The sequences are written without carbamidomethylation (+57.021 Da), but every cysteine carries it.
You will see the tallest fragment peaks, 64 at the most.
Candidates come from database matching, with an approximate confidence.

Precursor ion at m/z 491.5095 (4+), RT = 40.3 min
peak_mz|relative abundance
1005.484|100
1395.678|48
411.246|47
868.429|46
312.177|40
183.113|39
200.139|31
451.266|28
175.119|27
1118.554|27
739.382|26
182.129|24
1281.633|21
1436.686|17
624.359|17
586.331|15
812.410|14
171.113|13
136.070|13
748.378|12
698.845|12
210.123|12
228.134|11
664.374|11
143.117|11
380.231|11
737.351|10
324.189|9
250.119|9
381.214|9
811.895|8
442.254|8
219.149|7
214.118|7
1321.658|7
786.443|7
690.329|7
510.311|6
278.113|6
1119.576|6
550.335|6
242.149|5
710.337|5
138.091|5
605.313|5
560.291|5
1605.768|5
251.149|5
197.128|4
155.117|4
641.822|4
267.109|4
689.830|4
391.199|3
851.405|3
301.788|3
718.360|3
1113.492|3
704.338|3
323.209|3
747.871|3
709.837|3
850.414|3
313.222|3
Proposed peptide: QVLGAVNYLHEN[Deamidated]NVVHR, 0.95
PTMs: deamidation on N12
Formula: C86H135N27O26
Calculated monoisotopic mass: 1962.0072 Da
Error: +0.9 ppm
Backbone bonds with an ion: 14 of 16
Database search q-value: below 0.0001
Species: Sordaria macrospora
Measured neutral mass: 1962.009 Da
Order not shown by the fragments: Q1-V2, G4-A5
Annotated peaks:
m/z 143.12: LG-CO internal
m/z 171.11: LG internal
m/z 175.12: y1
m/z 200.14: a2
m/z 210.12: b2-H2O
m/z 214.12: VN internal
m/z 228.13: b2
m/z 242.15: LGA internal
m/z 250.12: NY-CO internal
m/z 251.15: LH internal
m/z 267.11: HE internal
m/z 278.11: NY internal
m/z 312.18: y2
m/z 313.22: a3
m/z 323.21: b3-H2O
m/z 324.19: b3-NH3
m/z 380.23: b4-H2O
m/z 381.21: b4-NH3
m/z 391.20: NYL internal
m/z 411.25: y3
m/z 451.27: b5-H2O
m/z 510.31: y4
m/z 550.34: b6-H2O
m/z 624.36: y5
m/z 664.37: b7-H2O
m/z 689.83: y11-NH3 2+
m/z 718.36: b13-H2O 2+
m/z 739.38: y6
m/z 747.87: y12 2+
m/z 811.90: y14 2+
m/z 850.41: y7-H2O
m/z 851.41: y7-NH3
m/z 868.43: y7
m/z 1005.48: y8
m/z 1118.55: y9
m/z 1281.63: y10
m/z 1321.66: b12-H2O
m/z 1395.68: y11
m/z 1436.69: b13-NH3
m/z 1605.77: y14-NH3

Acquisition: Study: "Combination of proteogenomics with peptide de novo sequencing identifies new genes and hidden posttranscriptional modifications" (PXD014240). Sample source (organism): Sordaria macrospora. The proteins had been digested by trypsin.